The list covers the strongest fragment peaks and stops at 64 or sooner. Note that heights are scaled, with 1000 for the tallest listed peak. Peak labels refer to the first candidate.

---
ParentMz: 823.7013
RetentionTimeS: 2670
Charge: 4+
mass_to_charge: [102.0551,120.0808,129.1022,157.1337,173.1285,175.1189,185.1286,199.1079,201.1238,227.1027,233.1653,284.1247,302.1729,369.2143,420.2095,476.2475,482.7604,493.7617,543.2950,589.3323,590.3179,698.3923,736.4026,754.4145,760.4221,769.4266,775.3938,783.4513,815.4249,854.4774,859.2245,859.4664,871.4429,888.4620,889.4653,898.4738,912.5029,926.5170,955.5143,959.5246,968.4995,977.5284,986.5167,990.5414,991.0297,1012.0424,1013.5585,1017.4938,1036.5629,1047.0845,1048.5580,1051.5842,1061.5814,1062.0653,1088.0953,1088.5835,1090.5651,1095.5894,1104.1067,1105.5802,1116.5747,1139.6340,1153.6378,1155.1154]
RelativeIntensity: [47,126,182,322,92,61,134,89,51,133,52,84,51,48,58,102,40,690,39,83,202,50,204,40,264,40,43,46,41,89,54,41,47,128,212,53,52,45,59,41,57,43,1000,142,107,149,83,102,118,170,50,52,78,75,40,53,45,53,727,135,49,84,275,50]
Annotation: {"y4": 420.2095, "y6 +GL": 590.3179, "y8 +GI": 760.4221, "y9 +E": 889.4653, "y10 +P": 986.5167, "y10++": 493.7617, "y11++ +V": 543.2950, "y20++": 1088.0953, "y28+++": 1036.5629, "b2 +AI": 185.1286, "b7": 775.3938, "b17++": 990.5414, "b18++ +L": 1047.0845, "b18+++": 698.3923, "b19++ +N": 1104.1067, "b19+++": 736.4026, "b20++ +V": 1153.6378, "b20+++": 769.4266, "y1-H2O": 129.1022, "y10-H2O": 968.4995, "y19-H2O++": 1013.5585, "b19-NH3++": 1095.5894, "a2": 157.1337, "int(SL-CO)": 173.1285, "int(PE-CO)": 199.1079, "int(SL)": 201.1238, "int(PE)": 227.1027, "int(PEG)": 284.1247, "immonium E": 102.0551, "immonium F": 120.0808}
Possible peptides:
1) AIAEDKFLTKMVFRSLELNVPEGIGLSGEK, probability 0.90
Modifications: none; Chemical formula: C148H243N37O45S; Calculated monoisotopic mass: 3290.7584 Da; Explained intensity: 72%; Bond coverage: 11 of 29; From protein: ATP-grasp domain-containing protein (Amuc_0730, B2UQ32); Order not fixed by the main ion series: A1-I2, A3-F7, L8-K10, M11-E17, G23-I24, G25-L26, S27-K30

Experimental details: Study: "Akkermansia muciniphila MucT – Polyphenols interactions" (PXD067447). Derived from Akkermansia muciniphila ATCC BAA-835. Recorded for this sample: strain: MucT (ATCC BAA-835); material: cells; medium: basal medium; treatment: vehicle control; time: 12 h. The protein sample was treated with trypsin for digestion. Data were collected with HCD fragmentation on Orbitrap Exploris 480.